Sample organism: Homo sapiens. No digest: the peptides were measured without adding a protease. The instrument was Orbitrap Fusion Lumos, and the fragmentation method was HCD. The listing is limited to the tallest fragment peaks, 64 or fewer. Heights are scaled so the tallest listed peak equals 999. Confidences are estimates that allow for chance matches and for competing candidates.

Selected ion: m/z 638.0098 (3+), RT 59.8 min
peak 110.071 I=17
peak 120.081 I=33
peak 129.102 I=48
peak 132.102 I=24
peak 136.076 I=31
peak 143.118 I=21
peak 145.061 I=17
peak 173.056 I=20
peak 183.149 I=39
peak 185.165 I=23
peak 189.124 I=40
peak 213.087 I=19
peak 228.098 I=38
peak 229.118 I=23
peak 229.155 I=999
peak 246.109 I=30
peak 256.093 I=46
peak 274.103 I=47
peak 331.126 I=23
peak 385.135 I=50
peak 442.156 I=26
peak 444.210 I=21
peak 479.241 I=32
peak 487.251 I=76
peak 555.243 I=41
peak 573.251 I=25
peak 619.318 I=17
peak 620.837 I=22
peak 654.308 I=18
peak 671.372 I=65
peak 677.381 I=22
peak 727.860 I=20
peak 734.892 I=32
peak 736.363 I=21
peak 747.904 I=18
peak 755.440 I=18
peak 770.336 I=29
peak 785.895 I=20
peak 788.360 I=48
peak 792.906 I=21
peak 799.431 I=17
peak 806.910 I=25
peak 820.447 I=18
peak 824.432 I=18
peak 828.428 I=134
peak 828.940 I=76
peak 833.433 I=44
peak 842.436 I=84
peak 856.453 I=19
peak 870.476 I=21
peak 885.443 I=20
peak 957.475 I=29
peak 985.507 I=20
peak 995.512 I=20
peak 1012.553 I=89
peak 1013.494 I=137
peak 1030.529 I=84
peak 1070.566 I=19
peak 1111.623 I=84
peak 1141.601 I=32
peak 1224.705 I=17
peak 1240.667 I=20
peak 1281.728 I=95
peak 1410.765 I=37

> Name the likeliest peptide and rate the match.
DGTEGLVRGQKVLDSGAPI
Estimated probability: 0.99
Competing matches: none

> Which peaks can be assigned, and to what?
y1 132.102
a2 145.061
b2 173.056
int LD 229.118
y2 229.155
a3 246.109
b3-H2O 256.093
b3 274.103
int DSGA 331.126
b4-H2O 385.135
b5-H2O 442.156
b6-H2O 555.243
b6 573.251
b12^2 620.837
b7-H2O 654.308
b13^2 677.381
b14^2 734.892
y15^2 755.440
b16^2 806.910
b8 828.428
b17-H2O^2 833.433
b17^2 842.436
y17^2 870.476
b9 885.443
a10 985.507
b10 1013.494
b11 1141.601
b12 1240.667